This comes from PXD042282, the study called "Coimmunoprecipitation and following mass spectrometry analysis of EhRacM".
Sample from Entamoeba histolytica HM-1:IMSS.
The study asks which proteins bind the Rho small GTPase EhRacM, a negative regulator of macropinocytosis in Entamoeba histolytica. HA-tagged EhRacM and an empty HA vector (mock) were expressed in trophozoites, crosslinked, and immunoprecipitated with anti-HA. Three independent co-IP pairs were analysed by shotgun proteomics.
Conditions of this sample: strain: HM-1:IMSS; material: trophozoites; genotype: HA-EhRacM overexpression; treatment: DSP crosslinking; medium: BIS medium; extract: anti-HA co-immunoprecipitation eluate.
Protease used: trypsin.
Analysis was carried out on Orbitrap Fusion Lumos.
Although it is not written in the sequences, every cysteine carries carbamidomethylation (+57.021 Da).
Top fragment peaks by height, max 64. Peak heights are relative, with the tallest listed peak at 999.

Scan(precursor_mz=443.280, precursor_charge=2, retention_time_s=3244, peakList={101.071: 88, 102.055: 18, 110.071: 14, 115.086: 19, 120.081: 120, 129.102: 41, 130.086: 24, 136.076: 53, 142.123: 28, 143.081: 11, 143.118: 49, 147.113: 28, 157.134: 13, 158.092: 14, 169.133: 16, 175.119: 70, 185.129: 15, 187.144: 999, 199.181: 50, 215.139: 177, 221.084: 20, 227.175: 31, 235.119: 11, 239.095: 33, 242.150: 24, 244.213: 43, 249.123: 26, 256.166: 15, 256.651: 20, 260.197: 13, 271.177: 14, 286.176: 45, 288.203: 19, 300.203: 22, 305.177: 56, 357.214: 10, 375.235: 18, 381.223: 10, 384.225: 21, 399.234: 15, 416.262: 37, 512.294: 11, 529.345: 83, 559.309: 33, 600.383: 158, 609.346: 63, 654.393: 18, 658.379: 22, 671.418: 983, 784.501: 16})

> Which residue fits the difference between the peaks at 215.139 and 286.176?
The gap comes to 71.037. The residue that fits is alanine (A), residue mass 71.037.

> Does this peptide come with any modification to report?
None to report.

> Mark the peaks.
a2 at 187.144 | y6 at 671.418 | b2 at 215.139 | y5 at 600.383 | imm. Q at 101.071 | y4 at 529.345 | y1 at 175.119 | b3 at 286.176 | y3 at 416.262 | internal-LQ at 242.150 | internal-AALQ at 384.225 | internal-AA-CO at 115.086 | y2 at 288.203 | y6-NH3 at 654.393 | y7 at 784.501 | y3-NH3 at 399.234 | internal-IAA at 256.166 | internal-IA at 185.129 | y2-NH3 at 271.177 | y1-NH3 at 158.092 | internal-IA-CO at 157.134 | internal-AA at 143.081 | b4 at 357.214

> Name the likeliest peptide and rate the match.
TIAALQLR
How sure: firm

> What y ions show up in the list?
y1, y2, y3, y4, y5, y6 and y7.

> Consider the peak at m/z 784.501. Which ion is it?
The signal at m/z 784.501 is annotated y7: the last 7 residues (IAALQLR), charge 1+.

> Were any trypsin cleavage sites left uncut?
Missed cleavages: none.